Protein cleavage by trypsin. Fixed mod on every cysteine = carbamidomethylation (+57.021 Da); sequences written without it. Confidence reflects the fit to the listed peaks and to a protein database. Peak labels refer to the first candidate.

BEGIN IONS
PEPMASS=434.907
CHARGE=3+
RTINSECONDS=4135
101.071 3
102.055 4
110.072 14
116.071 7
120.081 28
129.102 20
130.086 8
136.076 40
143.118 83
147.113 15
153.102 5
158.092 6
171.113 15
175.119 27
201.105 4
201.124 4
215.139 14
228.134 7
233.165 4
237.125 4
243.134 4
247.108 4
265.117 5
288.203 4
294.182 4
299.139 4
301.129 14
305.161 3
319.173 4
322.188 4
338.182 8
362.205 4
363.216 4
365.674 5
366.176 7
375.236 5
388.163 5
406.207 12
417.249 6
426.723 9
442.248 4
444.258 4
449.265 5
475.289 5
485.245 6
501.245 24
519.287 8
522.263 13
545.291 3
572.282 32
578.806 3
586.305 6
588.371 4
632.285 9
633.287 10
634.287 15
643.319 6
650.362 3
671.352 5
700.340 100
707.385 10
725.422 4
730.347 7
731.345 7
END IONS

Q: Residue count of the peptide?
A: The peptide is 11 residues long.

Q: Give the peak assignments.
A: y1+ +K at 147.113; y3+ +SQ at 362.205; y4+ +L at 475.289; y5+ +I at 588.371; y6+ +H at 725.422; y6++ at 363.216; y8++ +TA at 449.265; b2+ +LE at 243.134; b10++ at 578.806; y1-H2O+ at 129.102; y1-NH3+ at 130.086; y10-H2O++ at 586.305; a2+ at 215.139; immonium Q at 101.071; immonium E at 102.055; immonium H at 110.072; immonium Y at 136.076

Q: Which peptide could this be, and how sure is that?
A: LEYTAHILSQK, probability 0.99
Likely also present: YHSLAPMYYR (3+), giving y1+ at 175.119; b2+ at 301.129; y2+ at 338.182; b3+ at 388.163; b4+ at 501.245; b5+ at 572.282; y4+ at 632.285